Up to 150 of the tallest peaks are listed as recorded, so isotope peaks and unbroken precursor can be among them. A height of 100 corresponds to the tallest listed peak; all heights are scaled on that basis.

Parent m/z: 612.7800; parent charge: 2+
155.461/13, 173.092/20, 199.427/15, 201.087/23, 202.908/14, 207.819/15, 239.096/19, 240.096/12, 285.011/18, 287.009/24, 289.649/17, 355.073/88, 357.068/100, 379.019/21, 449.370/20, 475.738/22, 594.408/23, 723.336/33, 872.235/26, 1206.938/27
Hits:
1. AEETATMNTTR (confidence 0.60)
2. something else (confidence 0.40)
Neutral mass: 1223.545 Da
Annotated peaks:
a2 173.092
b2 201.087
y6 723.336

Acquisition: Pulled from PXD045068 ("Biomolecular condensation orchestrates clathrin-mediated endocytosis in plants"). The sample was taken from Arabidopsis thaliana. The sample: strain: PSB-D; material: cell suspension culture. Digestion: trypsin. Instrument: Q Exactive.